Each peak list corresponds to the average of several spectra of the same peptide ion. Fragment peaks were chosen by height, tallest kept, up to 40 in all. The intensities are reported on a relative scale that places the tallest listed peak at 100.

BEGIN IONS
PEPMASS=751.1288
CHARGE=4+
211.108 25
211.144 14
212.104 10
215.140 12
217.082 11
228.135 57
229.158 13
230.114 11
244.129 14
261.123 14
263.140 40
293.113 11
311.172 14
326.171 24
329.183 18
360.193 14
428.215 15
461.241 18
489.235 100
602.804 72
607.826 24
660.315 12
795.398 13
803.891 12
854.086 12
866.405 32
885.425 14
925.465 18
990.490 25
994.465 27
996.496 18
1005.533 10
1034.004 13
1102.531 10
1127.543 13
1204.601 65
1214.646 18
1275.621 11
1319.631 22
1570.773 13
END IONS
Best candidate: VQTLGAVEHSPLYTSVDPLQSMSREEK
Probability: 90%
Could also be: none
PTMs: none
Formula: C129H209N35O45S
Calculated monoisotopic mass: 3000.4863 Da
Intensity explained: 65%
Backbone bonds with an ion: 12 of 26
Source protein: Metalloprotease TldD (tldD, P0AGG8)
Position in protein: 108-134
Species: Escherichia coli
Order not shown by the fragments: V1-Q2, G5-E8, P11-L12, T14-V16, P18-L19, S21-K27
Fragment annotation: 866.41: y(7), 994.47: y(8), 1204.60: y(10), 602.80: y(10)++, 1319.63: y(11), 660.32: y(11)++, 803.89: y(14)++, 885.43: y(15)++, 990.49: y(17)++, 1034.00: y(18)++, 1102.53: y(19)++, 854.09: y(23)+++, 925.47: y(25)+++, 228.14: b(2), 329.18: b(3), 211.11: b(2)-NH3, 311.17: b(3)-H2O, 1214.65: b(12)-H2O, 607.83: b(12)-H2O++, 211.14: int. PL, 212.10: int. QT-H2O, 215.14: int. TL, 230.11: int. QT, 326.17: int. DPL, 461.24: int. SPLY

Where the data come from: The sample is from Escherichia coli. Fragmentation was done with HCD.